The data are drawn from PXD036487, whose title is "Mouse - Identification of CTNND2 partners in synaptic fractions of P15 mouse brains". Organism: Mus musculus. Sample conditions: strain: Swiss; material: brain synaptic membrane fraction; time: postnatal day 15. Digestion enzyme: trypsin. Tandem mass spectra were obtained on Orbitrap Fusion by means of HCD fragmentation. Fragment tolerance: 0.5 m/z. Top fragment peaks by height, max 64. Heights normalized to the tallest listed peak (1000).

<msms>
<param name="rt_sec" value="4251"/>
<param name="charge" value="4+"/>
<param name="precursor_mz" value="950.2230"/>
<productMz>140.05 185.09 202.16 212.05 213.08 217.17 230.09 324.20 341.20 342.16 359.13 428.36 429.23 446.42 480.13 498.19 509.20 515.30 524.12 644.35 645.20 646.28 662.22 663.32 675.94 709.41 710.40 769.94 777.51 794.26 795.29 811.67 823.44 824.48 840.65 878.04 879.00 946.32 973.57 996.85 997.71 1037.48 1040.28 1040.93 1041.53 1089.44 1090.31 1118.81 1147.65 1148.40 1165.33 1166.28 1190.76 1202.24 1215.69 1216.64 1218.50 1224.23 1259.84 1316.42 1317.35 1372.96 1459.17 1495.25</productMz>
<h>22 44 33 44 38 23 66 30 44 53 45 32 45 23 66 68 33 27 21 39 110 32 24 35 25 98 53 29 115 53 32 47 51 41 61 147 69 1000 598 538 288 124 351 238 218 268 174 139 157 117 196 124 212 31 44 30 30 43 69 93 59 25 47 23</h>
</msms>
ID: QTESSFMAGDINSTPTLNRGTMGNHLLTNPVLQPR (high)
Chemical formula: C160H261N49O54S2
Calculated mass: 3796.8625 Da
Mass error: +0.1 ppm
Intensity explained: 40%
Backbone bonds with an ion: 13 of 34
Neutral mass: 3796.863 Da
Order taken from the database: Q1-T2, A8-D10, N12-S13, P15-N24, H25-L26, L27-T28, P30-R35
Peak annotations: y6 = 709.41, y7 = 823.44, y9 = 1037.48, y11++ = 644.35, y21++ = 1165.33, y21+++ = 777.51, y22++ = 1215.69, y24++ = 1316.42, y24+++ = 878.04, y25++ = 1372.96, y28+++ = 996.85, y29+++ = 1040.28, y30+++ = 1089.44, y32+++ = 1147.65, b2 = 230.09, b3 = 359.13, b2-H2O = 212.05, b3-H2O = 341.20, b3-NH3 = 342.16, b4-NH3 = 429.23, b5-H2O = 515.30, b6-H2O = 662.22, b6-NH3 = 663.32, b7-NH3 = 794.26, a2 = 202.16, y6 isotope = 710.40, b7-NH3 isotope = 795.29